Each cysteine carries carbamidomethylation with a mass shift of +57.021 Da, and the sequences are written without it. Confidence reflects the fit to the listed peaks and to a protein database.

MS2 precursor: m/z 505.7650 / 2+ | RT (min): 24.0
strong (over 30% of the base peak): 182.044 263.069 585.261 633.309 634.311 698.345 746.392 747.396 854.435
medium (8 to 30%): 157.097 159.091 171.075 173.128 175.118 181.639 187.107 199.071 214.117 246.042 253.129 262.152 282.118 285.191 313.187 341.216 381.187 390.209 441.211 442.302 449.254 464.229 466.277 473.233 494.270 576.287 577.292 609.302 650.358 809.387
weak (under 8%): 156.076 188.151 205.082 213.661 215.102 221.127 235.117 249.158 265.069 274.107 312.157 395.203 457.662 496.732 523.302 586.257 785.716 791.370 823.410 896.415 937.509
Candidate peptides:
1. GVGVIGSHVDA (99%)
Monoisotopic mass: 1009.5193 Da
Explained intensity: 22%
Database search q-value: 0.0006
From protein: Vacuolar aminopeptidase 1 (APE1, P14904)
Location: 125-135
Taxon: Saccharomyces cerevisiae
Neutral mass: 1009.515 Da
Termini: one end was not made by the enzyme
Stretches of unproven order: G1-V2, G6-S7, H8-V9, D10-A11
Ions assigned:
205.08	y2
441.21	y4
585.26	y6
698.35	y7
854.44	y9
157.10	b2
214.12	b3
313.19	b4
390.21	y8-H2O^2
285.19	a4

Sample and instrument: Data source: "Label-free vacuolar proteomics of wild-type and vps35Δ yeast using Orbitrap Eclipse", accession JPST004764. This sample is of Saccharomyces cerevisiae origin. Digestion enzyme: trypsin. Spectra from Orbitrap Eclipse, fragmentation method HCD.